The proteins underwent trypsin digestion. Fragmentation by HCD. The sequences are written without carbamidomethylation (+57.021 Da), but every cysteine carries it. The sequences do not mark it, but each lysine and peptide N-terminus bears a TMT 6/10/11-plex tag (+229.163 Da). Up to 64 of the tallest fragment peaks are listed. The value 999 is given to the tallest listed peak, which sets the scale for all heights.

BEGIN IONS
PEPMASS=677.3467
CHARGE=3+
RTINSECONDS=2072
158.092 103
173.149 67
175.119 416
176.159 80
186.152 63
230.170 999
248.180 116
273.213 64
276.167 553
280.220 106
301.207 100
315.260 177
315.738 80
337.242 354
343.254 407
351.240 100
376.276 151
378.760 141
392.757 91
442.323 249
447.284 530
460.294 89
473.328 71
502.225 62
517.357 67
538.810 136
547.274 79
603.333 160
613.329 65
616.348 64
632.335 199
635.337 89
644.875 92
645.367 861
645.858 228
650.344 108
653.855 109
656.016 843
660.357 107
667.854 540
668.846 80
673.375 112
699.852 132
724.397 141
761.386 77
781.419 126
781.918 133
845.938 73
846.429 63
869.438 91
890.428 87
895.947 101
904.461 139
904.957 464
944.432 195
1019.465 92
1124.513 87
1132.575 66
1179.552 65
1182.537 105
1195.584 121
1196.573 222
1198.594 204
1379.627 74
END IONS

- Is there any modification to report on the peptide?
  Yes, the peptide carries oxidation on M3.

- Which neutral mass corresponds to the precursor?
  Neutral mass: 2029.018 Da; formula: (m/z − 1.00728) × 3.

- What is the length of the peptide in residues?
  Its length is 12 residues.

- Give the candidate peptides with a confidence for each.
  #1 KNM(+15.99)YEEEINETR [confident]

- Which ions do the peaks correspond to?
  230.170 (intact tag), 656.016 (prec-CH4SO 3+), 276.167 (y2), 175.119 (y1), 632.335 (y5), 699.852 (b7 2+), 1182.537 (y9), 158.092 (y1-NH3), 351.240 (b2 2+), 1019.465 (y8), 869.438 (b10-NH3 2+), 635.337 (b6 2+), 890.428 (y7), 761.386 (y6), 502.225 (y4-NH3)

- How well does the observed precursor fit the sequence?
  theoretical_mz=677.3470; error=-0.5 ppm.

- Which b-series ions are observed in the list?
  b2, b6 and b7.